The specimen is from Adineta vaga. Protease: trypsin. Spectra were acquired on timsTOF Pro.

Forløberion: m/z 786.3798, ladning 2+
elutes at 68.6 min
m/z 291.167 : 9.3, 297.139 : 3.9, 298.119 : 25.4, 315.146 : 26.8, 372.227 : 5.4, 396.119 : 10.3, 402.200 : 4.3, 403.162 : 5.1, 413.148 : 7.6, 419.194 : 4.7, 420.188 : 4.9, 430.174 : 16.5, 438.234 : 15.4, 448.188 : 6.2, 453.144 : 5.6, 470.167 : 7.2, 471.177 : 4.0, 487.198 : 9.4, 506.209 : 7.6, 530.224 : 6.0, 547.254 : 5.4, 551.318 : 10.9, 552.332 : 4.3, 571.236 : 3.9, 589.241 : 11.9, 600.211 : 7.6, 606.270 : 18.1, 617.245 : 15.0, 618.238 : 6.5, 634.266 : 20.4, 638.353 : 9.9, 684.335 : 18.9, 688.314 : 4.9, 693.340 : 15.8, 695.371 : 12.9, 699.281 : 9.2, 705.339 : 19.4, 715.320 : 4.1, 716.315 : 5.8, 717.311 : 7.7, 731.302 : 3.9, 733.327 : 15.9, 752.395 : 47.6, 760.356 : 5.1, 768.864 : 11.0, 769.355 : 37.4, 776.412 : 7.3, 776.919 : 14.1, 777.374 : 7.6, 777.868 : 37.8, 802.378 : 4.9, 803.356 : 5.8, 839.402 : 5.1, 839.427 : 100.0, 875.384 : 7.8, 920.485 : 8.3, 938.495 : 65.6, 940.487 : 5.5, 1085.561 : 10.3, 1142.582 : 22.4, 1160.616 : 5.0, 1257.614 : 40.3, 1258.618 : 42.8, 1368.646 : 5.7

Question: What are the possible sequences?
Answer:
* WQDGFVSGGSLFGSK (confident)

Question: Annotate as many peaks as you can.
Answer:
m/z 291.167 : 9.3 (y3+), 297.139 : 3.9 (b2-H2O+), 298.119 : 25.4 (b2-NH3+), 315.146 : 26.8 (b2+), 372.227 : 5.4 (unassigned), 396.119 : 10.3 (unassigned), 402.200 : 4.3 (unassigned), 403.162 : 5.1 (unassigned), 413.148 : 7.6 (b3-NH3+), 419.194 : 4.7 (int DGFV), 420.188 : 4.9 (unassigned), 430.174 : 16.5 (b3+), 438.234 : 15.4 (y4+), 448.188 : 6.2 (unassigned), 453.144 : 5.6 (unassigned), 470.167 : 7.2 (b4-NH3+), 471.177 : 4.0 (unassigned), 487.198 : 9.4 (b4+), 506.209 : 7.6 (unassigned), 530.224 : 6.0 (unassigned), 547.254 : 5.4 (unassigned), 551.318 : 10.9 (y5+), 552.332 : 4.3 (unassigned), 571.236 : 3.9 (unassigned), 589.241 : 11.9 (unassigned), 600.211 : 7.6 (unassigned), 606.270 : 18.1 (a5+), 617.245 : 15.0 (b5-NH3+), 618.238 : 6.5 (unassigned), 634.266 : 20.4 (b5+), 638.353 : 9.9 (y6+), 684.335 : 18.9 (y14-H2O++), 688.314 : 4.9 (unassigned), 693.340 : 15.8 (y14++), 695.371 : 12.9 (y7+), 699.281 : 9.2 (unassigned), 705.339 : 19.4 (a6+), 715.320 : 4.1 (b6-H2O+), 716.315 : 5.8 (b6-NH3+), 717.311 : 7.7 (unassigned), 731.302 : 3.9 (unassigned), 733.327 : 15.9 (b6+), 752.395 : 47.6 (y8+), 760.356 : 5.1 (unassigned), 768.864 : 11.0 (unassigned), 769.355 : 37.4 (unassigned), 776.412 : 7.3 (unassigned), 776.919 : 14.1 (unassigned), 777.374 : 7.6 (precursor-H2O++), 777.868 : 37.8 (precursor-NH3++), 802.378 : 4.9 (unassigned), 803.356 : 5.8 (unassigned), 839.402 : 5.1 (unassigned), 839.427 : 100.0 (y9+), 875.384 : 7.8 (unassigned), 920.485 : 8.3 (y10-H2O+), 938.495 : 65.6 (y10+), 940.487 : 5.5 (unassigned), 1085.561 : 10.3 (y11+), 1142.582 : 22.4 (y12+), 1160.616 : 5.0 (unassigned), 1257.614 : 40.3 (y13+), 1258.618 : 42.8 (y13+ isotope), 1368.646 : 5.7 (y14-NH3+)

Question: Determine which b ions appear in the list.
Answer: b2, b3, b4, b5 and b6.

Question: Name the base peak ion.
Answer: That peak, m/z 839.427, is y9+: the last 9 residues (SGGSLFGSK), charge 1+.